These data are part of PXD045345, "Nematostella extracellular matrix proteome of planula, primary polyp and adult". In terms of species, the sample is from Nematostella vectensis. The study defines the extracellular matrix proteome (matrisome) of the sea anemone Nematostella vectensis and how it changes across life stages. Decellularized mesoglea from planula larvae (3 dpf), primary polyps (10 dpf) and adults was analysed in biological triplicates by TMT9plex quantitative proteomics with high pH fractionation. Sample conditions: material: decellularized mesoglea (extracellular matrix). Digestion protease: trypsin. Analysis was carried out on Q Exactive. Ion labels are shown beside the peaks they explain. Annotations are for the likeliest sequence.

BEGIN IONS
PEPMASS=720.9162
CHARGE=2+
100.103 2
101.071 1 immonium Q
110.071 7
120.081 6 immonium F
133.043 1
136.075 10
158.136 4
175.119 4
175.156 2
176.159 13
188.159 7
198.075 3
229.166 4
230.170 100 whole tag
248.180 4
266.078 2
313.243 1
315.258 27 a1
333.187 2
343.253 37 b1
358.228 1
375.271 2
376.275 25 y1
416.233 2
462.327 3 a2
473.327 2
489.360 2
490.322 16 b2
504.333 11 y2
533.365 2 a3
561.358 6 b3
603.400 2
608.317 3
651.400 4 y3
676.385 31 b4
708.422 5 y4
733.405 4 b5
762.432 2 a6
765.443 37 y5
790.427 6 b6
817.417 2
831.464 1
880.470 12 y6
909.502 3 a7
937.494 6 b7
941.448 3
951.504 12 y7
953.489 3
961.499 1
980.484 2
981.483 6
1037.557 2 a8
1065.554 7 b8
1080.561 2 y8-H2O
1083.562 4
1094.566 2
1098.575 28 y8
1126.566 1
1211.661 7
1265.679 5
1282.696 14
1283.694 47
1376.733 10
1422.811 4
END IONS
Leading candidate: [+229.1629]-IFADGGFQK[+229.1629]
Match confidence: confident, 99%
Modifications: a TMT 6/10/11-plex tag on the N-terminus and a TMT 6/10/11-plex tag on K9
Elemental formula: C62[13C]8H107N13[15N]2O17
Calculated monoisotopic mass: 1439.8178 Da
Error: +0.0 ppm
From protein: beta-N-acetylhexosaminidase (NEMVEDRAFT_v1g241973, A7S0E8)
Protein positions: 199-207
Organism: Nematostella vectensis